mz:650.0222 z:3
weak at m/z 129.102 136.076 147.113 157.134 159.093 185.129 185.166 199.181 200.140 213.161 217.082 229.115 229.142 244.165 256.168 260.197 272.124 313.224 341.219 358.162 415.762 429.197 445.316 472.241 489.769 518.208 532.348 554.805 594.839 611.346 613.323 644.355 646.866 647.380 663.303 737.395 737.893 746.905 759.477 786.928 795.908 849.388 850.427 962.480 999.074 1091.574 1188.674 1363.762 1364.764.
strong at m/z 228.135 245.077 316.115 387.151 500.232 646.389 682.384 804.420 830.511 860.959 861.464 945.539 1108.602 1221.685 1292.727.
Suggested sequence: GGLIDEAALYDALNSGKIK
Match confidence: 0.99
Molecular formula: C86H142N22O29
Calculated mass: 1947.0313 Da
Backbone bonds with an ion: 15 of 18
Protein: D-3-phosphoglycerate dehydrogenase (serA, Q6LWW6)
Residues: 231-249
Neutral mass: 1947.045 Da
Residues the ladder does not order: G1-L3, G16-K17
Marked peaks: 147.113 = y1, 260.197 = y2, 445.316 = y4, 532.348 = y5, 646.389 = y6, 759.477 = y7, 830.511 = y8, 415.762 = y8^2, 945.539 = y9, 1108.602 = y10, 554.805 = y10^2, 1221.685 = y11, 611.346 = y11^2, 1292.727 = y12, 646.866 = y12^2, 1363.762 = y13, 682.384 = y13^2, 746.905 = y14^2, 804.420 = y15^2, 860.959 = y16^2, 228.135 = b3, 341.219 = b4, 129.102 = y1-H2O, 1091.574 = y10-NH3, 795.908 = y15-NH3^2, 200.140 = a3, 313.224 = a4, 157.134 = internal AL-CO, 185.129 = internal AL, 217.082 = internal DE-CO, 245.077 = internal DE, 256.168 = internal AAL, 272.124 = internal EAA, 316.115 = internal DEA, 358.162 = internal IDE, 387.151 = internal DEAA, 429.197 = internal IDEA, 136.076 = Imm-Y, 861.464 = y16^2 isotope, 1364.764 = y13 isotope

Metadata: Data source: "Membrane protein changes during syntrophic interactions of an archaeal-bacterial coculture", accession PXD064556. Species in the dataset: Nitratidesulfovibrio vulgaris str. Hildenborough and Methanococcus maripaludis S2. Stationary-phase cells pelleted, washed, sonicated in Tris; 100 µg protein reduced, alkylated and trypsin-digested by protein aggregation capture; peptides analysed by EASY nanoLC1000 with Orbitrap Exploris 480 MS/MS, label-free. Sample details: treatment: monoculture; material: whole cells; medium: CCMA medium, anaerobic, 37 °C; time: stationary phase. Enzyme: trypsin. The spectra come from Orbitrap Exploris 480, and fragmentation was by HCD.